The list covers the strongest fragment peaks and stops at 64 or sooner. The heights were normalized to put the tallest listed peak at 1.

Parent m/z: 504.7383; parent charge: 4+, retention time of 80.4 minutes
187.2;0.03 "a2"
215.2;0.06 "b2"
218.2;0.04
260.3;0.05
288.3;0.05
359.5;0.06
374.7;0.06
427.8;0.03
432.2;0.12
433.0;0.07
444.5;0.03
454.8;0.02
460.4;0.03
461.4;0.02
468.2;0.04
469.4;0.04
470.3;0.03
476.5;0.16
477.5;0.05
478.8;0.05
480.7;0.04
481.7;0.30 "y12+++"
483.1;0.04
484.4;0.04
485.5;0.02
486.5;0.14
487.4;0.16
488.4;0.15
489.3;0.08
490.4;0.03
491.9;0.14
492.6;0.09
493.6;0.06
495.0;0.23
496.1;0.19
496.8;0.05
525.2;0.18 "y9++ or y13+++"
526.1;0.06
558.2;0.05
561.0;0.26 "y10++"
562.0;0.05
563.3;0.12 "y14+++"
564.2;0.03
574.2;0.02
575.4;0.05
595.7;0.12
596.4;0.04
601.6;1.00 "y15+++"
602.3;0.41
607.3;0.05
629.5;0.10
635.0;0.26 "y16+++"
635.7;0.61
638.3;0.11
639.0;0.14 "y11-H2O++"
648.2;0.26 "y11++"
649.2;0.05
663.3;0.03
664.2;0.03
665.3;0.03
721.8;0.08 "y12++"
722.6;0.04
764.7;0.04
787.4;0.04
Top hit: ITDNMFC(+71.04)AGYKPDEGKR - medium
Measured neutral mass: 2014.924 Da

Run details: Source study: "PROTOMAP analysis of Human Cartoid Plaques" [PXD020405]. This sample is of Homo sapiens origin. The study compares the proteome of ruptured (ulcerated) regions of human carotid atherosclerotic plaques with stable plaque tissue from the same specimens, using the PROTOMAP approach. Sample details: material: carotid atherosclerotic plaque tissue; clinical group: carotid atherosclerosis; method: SDS-PAGE in-gel tryptic digest, label-free LC-MS/MS; fraction: gel band 7. Protease for the digest: trypsin. The fragments were produced by CID. Fragment masses are of low resolution, good to about 0.5 m/z.